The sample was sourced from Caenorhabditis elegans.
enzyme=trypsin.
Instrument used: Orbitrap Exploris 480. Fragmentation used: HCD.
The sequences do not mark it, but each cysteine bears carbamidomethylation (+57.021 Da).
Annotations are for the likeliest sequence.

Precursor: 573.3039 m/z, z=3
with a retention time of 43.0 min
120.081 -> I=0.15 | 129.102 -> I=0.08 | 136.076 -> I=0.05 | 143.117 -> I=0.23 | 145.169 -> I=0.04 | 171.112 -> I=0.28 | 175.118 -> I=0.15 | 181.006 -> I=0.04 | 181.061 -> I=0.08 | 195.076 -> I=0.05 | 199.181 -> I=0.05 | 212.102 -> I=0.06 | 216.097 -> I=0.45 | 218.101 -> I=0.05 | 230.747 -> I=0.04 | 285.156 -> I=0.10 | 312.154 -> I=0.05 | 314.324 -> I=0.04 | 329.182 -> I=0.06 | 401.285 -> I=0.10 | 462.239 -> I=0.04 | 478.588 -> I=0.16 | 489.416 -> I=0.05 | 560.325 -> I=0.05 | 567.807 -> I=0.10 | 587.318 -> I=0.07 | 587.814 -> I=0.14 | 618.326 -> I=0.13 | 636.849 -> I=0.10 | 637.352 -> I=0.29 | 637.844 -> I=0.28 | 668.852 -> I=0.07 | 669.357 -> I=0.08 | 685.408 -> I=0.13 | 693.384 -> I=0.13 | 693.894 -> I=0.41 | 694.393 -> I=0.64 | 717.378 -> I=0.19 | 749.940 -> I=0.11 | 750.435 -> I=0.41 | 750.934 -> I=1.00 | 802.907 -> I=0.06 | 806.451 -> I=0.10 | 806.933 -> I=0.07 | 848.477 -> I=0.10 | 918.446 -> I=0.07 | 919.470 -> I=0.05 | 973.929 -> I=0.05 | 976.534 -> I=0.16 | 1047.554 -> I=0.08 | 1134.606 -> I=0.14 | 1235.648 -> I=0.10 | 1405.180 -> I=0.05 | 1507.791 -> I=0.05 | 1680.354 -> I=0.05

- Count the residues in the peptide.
  The peptide is 15 residues long.

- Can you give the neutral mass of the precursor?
  1716.890 Da, obtained as 3 × (m/z − 1.00728).

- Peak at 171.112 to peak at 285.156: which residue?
  The interval measures 114.044 and matches asparagine (N), residue mass 114.043.

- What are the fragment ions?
  y1 175.118, y3 401.285, y5 685.408, y6 848.477, y7 976.534, y9 1134.606, y9 2+ 567.807, y10 1235.648, y10 2+ 618.326, y11 2+ 668.852, y12 2+ 717.378, y12 3+ 478.588, b2 171.112, b3 285.156, a2 143.117, imm(F) 120.081, imm(Y) 136.076, y11 2+ iso1 669.357

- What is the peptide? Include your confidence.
  VANPTTSAQYFHLLR
Est. probability: 99%